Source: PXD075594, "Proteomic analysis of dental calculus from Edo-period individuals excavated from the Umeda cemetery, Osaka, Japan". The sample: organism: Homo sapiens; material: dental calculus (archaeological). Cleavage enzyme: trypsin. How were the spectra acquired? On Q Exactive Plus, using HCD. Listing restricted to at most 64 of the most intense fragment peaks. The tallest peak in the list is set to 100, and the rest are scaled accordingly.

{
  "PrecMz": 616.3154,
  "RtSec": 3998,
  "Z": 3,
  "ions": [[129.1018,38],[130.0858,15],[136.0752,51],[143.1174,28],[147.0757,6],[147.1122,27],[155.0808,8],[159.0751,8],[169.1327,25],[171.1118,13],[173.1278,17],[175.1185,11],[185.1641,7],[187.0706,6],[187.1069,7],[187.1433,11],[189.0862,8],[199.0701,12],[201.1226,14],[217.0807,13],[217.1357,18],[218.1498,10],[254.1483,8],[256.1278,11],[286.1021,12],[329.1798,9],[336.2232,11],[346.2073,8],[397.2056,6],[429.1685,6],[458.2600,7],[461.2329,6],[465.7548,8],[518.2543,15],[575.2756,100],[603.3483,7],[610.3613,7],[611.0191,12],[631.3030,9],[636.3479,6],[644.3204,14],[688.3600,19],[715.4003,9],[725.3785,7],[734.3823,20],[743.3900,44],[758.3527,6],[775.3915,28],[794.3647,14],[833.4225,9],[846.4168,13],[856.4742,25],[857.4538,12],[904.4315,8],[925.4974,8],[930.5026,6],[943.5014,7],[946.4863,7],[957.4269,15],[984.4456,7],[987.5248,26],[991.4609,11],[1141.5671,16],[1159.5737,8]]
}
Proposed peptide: KLTN[+0.9840]EGVLSESIGGDQAK, 95%
PTMs: deamidation on N4
Formula: C77H131N21O31
Matched intensity: 57%
Measured neutral mass: 1845.924 Da
Order taken from the database: K1-N4, E5-G6
Peaks accounted for: 575.2756 (y6), 743.3900 (b7), 129.1018 (y1-18), 143.1174 (internal IG-28), 775.3915 (y8), 147.1122 (y1), 856.4742 (b8), 688.3600 (y7), 1141.5671 (b11-18), 518.2543 (y5), 130.0858 (y1-17), 201.1226 (y2-17), 644.3204 (b6), 217.0807 (internal TN[+0.9840]), 171.1118 (internal IG), 199.0701 (internal TN[+0.9840]-18), 991.4609 (y10), 218.1498 (y2), 329.1798 (y3-17), 715.4003 (a7), 925.4974 (b9-18), 159.0751 (internal EG-28), 904.4315 (y9), 346.2073 (y3), 189.0862 (internal TN[+0.9840]-28), 1159.5737 (b11), 943.5014 (b9), 725.3785 (b7-18), 458.2600 (b4), 187.0706 (internal EG), 461.2329 (y4)